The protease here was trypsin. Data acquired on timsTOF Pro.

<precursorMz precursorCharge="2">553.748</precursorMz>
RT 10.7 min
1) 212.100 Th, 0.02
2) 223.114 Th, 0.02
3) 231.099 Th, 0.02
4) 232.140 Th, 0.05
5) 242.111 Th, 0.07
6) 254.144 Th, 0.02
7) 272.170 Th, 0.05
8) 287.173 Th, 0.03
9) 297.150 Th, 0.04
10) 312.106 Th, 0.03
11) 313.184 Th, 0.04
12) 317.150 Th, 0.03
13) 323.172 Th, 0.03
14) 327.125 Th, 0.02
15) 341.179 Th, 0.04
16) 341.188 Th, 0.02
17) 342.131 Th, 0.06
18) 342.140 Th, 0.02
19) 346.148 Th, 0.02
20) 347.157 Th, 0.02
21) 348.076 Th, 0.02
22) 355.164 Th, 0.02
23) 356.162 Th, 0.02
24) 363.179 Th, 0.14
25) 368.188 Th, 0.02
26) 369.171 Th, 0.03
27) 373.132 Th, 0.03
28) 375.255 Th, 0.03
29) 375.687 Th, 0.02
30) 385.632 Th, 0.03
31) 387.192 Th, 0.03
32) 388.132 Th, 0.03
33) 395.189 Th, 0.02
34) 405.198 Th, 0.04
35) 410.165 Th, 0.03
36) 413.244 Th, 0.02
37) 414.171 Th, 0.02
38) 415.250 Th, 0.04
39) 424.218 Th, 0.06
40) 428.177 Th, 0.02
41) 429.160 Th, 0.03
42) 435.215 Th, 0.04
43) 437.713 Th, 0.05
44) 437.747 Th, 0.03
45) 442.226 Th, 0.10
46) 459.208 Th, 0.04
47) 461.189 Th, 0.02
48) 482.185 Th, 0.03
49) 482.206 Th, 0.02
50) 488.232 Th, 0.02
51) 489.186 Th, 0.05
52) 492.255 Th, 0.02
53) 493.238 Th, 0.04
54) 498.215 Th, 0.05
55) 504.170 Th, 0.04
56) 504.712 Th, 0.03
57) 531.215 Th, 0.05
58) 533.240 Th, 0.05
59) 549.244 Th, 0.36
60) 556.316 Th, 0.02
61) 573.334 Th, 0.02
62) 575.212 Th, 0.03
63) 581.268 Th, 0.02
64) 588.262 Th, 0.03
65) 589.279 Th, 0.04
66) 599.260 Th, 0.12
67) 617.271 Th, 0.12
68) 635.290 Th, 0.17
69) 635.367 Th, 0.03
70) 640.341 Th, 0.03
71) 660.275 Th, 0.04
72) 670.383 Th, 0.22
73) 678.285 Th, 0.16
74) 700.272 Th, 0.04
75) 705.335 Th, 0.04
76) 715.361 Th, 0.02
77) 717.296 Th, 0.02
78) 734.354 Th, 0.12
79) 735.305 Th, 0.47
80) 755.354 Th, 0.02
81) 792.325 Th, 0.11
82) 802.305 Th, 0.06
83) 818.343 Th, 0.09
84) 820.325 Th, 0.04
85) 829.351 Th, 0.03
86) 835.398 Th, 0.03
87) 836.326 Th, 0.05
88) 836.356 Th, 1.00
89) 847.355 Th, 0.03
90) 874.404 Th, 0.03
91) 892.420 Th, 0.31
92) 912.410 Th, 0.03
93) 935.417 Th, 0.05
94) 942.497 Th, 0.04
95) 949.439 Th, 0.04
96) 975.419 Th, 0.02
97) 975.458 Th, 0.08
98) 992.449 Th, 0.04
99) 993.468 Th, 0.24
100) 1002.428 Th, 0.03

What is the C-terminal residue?
Arginine, R.

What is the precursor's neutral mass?
1105.481 Da, which is the difference m/z − 1.00728 multiplied by 2.

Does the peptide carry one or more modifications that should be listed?
No modifications to list.

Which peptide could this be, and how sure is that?
NGVTGEGEMGR, probability 0.99

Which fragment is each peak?
232.140 → y2
346.148 → y3-NH3
355.164 → b4-NH3
363.179 → y3
373.132 → internal GEGE
410.165 → y8-NH3(2+)
459.208 → y9-H2O(2+)
549.244 → y5
660.275 → y6-H2O
678.285 → y6
717.296 → y7-H2O
735.305 → y7
818.343 → y8-H2O
836.356 → y8
935.417 → y9
975.419 → y10-NH3
992.449 → y10

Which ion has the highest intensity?
The ion observed at m/z 836.356 is y8. It represents the last 8 residues (TGEGEMGR), charge 1+.

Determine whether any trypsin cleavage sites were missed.
The peptide contains none.

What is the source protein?
Integrin beta (LOC118936350, A0A8C7TEG4, Oncorhynchus mykiss), residues 431 to 441 (shared; other genes: 8).